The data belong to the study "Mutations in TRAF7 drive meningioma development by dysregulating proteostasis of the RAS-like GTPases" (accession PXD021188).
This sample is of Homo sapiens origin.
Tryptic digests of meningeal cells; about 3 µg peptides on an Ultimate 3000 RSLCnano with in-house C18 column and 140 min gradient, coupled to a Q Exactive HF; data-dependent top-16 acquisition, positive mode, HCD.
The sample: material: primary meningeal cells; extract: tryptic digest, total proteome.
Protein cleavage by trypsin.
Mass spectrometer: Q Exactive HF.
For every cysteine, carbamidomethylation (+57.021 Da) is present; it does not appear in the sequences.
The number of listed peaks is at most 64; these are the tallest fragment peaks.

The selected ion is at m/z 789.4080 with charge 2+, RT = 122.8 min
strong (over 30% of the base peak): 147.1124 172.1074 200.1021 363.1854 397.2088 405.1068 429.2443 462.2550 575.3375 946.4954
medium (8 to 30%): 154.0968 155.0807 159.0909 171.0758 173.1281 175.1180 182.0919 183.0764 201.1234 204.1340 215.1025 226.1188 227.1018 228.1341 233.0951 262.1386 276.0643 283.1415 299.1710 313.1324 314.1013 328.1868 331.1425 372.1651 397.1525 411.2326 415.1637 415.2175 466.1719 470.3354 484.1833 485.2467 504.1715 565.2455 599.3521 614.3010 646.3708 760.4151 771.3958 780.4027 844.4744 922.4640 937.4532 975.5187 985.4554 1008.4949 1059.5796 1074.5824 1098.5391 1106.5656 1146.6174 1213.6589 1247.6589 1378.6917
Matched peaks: y1+ 147.1124 | y2+ 262.1386 | y3+ 363.1854 | y4+ 462.2550 | y5+ 575.3375 | y6+ 646.3708 | y7+ 760.4151 | y8+ 946.4954 | y9+ 1059.5796 | y10+ 1146.6174 | y11+ 1247.6589 | y12+ 1378.6917 | b2+ 200.1021 | b3+ 331.1425 | b2-H2O+ 182.0919 | b2-NH3+ 183.0764 | b3-H2O+ 313.1324 | b4-NH3+ 415.1637 | b9-H2O+ 985.4554 | b10-H2O+ 1098.5391 | a2+ 172.1074 | int(SI-CO) 173.1281 | int(SI) 201.1234 | int(MT) 233.0951 | int(NAL) 299.1710 | int(WNA) 372.1651 | int(IWNA) 485.2467 | imm W 159.0909
Matches:
  QAMTSIWNALVTDK (0.90)
Molecular formula: C69H112N18O22S | Calculated mass: 1576.7919 Da | Precursor error: +6.0 ppm | Cleavages seen: 12 of 13 | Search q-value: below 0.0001 | Precursor neutral mass: 1576.801 Da | Order not shown by the fragments: Q1-A2